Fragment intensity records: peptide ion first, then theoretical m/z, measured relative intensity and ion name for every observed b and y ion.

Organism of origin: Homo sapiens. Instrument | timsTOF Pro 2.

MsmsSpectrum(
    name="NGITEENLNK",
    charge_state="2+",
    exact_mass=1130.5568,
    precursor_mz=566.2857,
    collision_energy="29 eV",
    ions={261.156: (8, "y2"), 285.156: (12, "b3"), 374.240: (8, "y3"), 386.203: (5, "b4"), 488.283: (4, "y4"), 515.246: (4, "b5"), 617.325: (25, "y5"), 644.289: (2, "b6"), 746.368: (17, "y6"), 847.416: (100, "y7"), 871.416: (4, "b8"), 960.500: (3, "y8"), 1017.521: (6, "y9")}
)

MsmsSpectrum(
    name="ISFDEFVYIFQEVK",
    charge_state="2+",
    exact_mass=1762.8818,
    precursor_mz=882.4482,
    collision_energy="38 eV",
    ions={201.123: (63, "b2"), 463.219: (39, "b4"), 503.282: (46, "y4"), 592.261: (69, "b5"), 650.351: (55, "y5"), 763.435: (49, "y6"), 838.398: (61, "b7"), 926.498: (100, "y7"), 1001.461: (53, "b8"), 1025.567: (72, "y8"), 1114.546: (22, "b9"), 1301.678: (34, "y10")}
)

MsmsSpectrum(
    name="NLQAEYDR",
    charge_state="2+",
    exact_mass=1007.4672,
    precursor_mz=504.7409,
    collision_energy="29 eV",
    ions={228.134: (23, "b2"), 356.193: (16, "b3"), 427.230: (55, "b4"), 453.209: (27, "y3"), 582.252: (29, "y4"), 653.289: (75, "y5"), 781.348: (100, "y6"), 834.363: (4, "b7")}
)

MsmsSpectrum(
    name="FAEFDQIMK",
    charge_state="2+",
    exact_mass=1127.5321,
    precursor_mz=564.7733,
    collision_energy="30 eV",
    ions={219.113: (32, "b2"), 278.153: (33, "y2"), 348.155: (15, "b3"), 391.237: (17, "y3"), 495.224: (26, "b4"), 519.296: (22, "y4"), 610.251: (12, "b5"), 634.323: (46, "y5"), 738.309: (8, "b6"), 781.391: (90, "y6"), 851.393: (37, "b7"), 910.434: (100, "y7"), 981.471: (29, "y8"), 982.434: (9, "b8")}
)

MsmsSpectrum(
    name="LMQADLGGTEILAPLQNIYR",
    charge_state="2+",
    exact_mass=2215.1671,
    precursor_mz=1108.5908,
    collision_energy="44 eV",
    ions={338.182: (64, "y2"), 444.228: (28, "b4"), 559.254: (44, "b5"), 565.309: (43, "y4"), 672.339: (46, "b6"), 693.368: (36, "y5"), 729.360: (7, "b7"), 786.381: (19, "b8"), 806.452: (29, "y6"), 887.429: (27, "b9"), 903.505: (100, "y7"), 974.542: (44, "y8"), 1016.472: (34, "b10"), 1087.626: (36, "y9"), 1129.556: (37, "b11"), 1200.710: (18, "y10"), 1242.640: (16, "b12"), 1313.677: (16, "b13"), 1329.753: (34, "y11")}
)

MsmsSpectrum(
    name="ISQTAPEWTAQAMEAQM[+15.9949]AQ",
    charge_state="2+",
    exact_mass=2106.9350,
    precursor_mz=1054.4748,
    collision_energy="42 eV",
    ions={329.182: (44, "b3"), 365.149: (78, "y3"), 430.230: (35, "b4"), 493.208: (31, "y4"), 501.267: (100, "b5"), 564.245: (80, "y5"), 598.320: (50, "b6"), 693.287: (95, "y6"), 727.362: (52, "b7"), 824.328: (69, "y7"), 895.365: (73, "y8"), 913.441: (59, "b8"), 1014.489: (9, "b9"), 1023.423: (45, "y9"), 1085.526: (21, "b10"), 1094.460: (52, "y10"), 1195.508: (65, "y11"), 1213.585: (25, "b11"), 1381.588: (39, "y12"), 1415.662: (55, "b13"), 1544.705: (48, "b14"), 1607.683: (25, "y14")}
)